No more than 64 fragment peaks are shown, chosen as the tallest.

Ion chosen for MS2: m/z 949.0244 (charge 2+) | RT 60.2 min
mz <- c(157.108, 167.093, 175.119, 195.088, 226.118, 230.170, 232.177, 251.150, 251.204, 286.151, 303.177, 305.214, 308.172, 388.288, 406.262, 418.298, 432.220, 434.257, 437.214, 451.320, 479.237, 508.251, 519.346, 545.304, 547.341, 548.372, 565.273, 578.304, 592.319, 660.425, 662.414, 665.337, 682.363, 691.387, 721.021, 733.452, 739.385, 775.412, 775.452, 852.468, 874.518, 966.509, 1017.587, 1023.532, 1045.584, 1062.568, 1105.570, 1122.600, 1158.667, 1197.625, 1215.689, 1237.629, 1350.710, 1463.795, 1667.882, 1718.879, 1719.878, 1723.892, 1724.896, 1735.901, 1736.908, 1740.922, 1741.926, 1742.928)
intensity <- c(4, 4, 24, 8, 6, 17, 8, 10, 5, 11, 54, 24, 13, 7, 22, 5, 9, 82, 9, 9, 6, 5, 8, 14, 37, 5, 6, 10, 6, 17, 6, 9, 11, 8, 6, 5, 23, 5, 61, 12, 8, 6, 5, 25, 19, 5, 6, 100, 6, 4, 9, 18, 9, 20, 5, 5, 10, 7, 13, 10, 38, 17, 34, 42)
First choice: [TMTpro]-ELLDVGNIGHLEQR (confidence 99%)
Precursor error: -2.5 ppm
Bonds covered: 13 of 13
Protein match: 1-phosphatidylinositol 4,5-bisphosphate phosphodiesterase beta-1 (Plcb1, P10687)
Taxon: Rattus norvegicus
Measured neutral mass: 1896.034 Da
Order not fixed by the main ion series: none
Matched peaks:
175.12	y1
303.18	y2
432.22	y3
545.30	y4
682.36	y5
739.39	y6
852.47	y7
966.51	y8
1023.53	y9
1122.60	y10
1237.63	y11
1350.71	y12
1463.80	y13
434.26	b1
547.34	b2
660.43	b3
775.45	b4
874.52	b5
1045.58	b7
1158.67	b8
1215.69	b9
157.11	y1-18
286.15	y2-17
665.34	y5-17
1105.57	y10-17
406.26	a1
519.35	a2
1017.59	a7
167.09	internal GH-28
195.09	internal GH
251.15	internal HL
308.17	internal IGH
437.21	internal GHLE
508.25	internal HLEQ
305.21	cleaved tag

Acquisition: Source species: Rattus norvegicus. The protease here was trypsin. How were the spectra acquired? On Orbitrap Fusion, using HCD.